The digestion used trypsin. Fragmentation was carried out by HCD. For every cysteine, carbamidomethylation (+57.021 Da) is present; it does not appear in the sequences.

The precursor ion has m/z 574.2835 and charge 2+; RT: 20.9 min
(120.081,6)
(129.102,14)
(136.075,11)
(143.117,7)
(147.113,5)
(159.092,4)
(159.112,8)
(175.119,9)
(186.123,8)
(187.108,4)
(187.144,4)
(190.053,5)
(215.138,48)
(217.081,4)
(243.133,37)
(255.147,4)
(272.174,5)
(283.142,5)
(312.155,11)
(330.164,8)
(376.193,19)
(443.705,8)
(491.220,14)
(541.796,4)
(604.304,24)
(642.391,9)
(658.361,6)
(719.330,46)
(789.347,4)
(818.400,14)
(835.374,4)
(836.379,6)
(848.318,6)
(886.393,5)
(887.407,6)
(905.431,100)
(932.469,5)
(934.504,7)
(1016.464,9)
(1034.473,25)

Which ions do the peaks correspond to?
175.119,y1
376.193,y3
491.220,y4
604.304,y5
719.330,y6
818.400,y7
905.431,y8
1034.473,y9
243.133,b2
330.164,b3
1016.464,y9-H2O
312.155,b3-H2O
215.138,a2
159.112,SV-CO internal
187.108,SV internal
217.081,ES internal

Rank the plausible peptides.
IESVDLDSNR (confidence 0.99)